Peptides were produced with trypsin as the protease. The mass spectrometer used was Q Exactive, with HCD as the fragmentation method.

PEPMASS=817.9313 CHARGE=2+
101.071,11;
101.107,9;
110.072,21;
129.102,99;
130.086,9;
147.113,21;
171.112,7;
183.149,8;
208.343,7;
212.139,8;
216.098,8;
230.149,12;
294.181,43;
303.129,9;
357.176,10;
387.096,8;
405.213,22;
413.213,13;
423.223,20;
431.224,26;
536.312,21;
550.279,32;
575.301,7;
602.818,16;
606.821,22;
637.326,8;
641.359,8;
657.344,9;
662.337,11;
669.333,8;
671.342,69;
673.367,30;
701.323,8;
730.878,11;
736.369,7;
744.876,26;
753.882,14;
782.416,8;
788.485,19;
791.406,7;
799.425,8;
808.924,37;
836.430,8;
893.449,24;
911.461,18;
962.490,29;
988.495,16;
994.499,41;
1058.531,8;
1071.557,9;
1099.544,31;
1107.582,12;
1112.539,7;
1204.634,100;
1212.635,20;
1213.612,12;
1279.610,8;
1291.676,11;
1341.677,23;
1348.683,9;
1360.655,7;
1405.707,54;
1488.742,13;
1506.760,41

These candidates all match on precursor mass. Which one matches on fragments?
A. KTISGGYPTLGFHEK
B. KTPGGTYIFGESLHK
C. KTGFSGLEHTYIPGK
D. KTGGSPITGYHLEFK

Best fit: D
Count the b and y ions that match: 8 for A, 7 for B, 9 for C and 29 for D.

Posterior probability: 99%
Peak assignments:
147.113,y(1)
294.181,y(2)
423.223,y(3)
536.312,y(4)
673.367,y(5)
836.430,y(6)
893.449,y(7)
994.499,y(8)
1107.582,y(9)
1204.634,y(10)
602.818,y(10)^2+
1291.676,y(11)
1348.683,y(12)
1405.707,y(13)
1506.760,y(14)
753.882,y(14)^2+
230.149,b(2)
431.224,b(5)
641.359,b(7)
799.425,b(9)
962.490,b(10)
1099.544,b(11)
550.279,b(11)^2+
1212.635,b(12)
606.821,b(12)^2+
1341.677,b(13)
671.342,b(13)^2+
1488.742,b(14)
744.876,b(14)^2+
129.102,y(1)-H2O
130.086,y(1)-NH3
405.213,y(3)-H2O
637.326,y(11)-H2O^2+
212.139,b(2)-H2O
413.213,b(5)-H2O
662.337,b(13)-H2O^2+
736.369,b(14)-NH3^2+
101.107,a(1)
1071.557,a(11)
808.924,prec-H2O^2+
216.098,internal TGG
303.129,internal TGGS
669.333,internal PITGYH
110.072,immonium H
Looks chimeric with: IDQYQGADAVGLEEK (2+), giving b(3) 357.176, y(5) 575.301, y(10) 988.495, y(12) 1279.610